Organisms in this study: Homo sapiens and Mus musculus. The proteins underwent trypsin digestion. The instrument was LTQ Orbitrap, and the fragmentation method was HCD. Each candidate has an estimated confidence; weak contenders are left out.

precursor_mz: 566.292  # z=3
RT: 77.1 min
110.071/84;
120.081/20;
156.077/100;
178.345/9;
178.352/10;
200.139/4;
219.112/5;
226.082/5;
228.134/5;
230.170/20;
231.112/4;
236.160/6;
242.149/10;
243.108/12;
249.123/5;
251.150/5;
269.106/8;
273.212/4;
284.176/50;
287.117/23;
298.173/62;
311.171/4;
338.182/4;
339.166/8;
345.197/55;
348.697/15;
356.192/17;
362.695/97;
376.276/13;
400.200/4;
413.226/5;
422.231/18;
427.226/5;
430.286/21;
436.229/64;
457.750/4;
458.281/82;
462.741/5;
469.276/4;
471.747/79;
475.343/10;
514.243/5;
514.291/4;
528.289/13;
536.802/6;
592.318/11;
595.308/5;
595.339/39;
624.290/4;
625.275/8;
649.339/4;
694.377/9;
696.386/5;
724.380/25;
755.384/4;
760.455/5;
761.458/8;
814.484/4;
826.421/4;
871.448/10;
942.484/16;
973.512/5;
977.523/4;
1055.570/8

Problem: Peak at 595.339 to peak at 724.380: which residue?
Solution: The separation is 129.041, consistent with glutamate (E) at residue mass 129.043.

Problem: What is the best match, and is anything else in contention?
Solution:
1. [TMT6plex]-DLHEFALQNLMH, 99%

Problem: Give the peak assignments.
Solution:
156.077,y1
362.695,b4^2
110.071,Imm-H
458.281,b2
471.747,b6^2
436.229,b5^2
298.173,b3^2
345.197,b1
595.339,b3
724.380,b4
287.117,y2
430.286,a2
120.081,Imm-F
230.170,whole tag
356.192,int(LQN)
942.484,b6
528.289,b7^2
243.108,int(QN)
592.318,b8^2
871.448,b5
242.149,int(LQ)
625.275,y5-17
269.106,y2-18
1055.570,b7
228.134,int(NL)
696.386,a4
427.226,b5-18^2
462.741,b6-18^2
514.243,y4
219.112,int(FA)
251.150,int(LH)
755.384,y6
649.339,b9^2
200.139,int(NL-28)
400.200,y3
469.276,int(LQNL)
826.421,y7

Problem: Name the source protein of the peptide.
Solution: HEAT repeat-containing protein 5B (HEATR5B, Q9P2D3, Homo sapiens), residues 2001 to 2012; it is shared, with other genes numbering 1.

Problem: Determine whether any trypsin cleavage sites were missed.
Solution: No, none.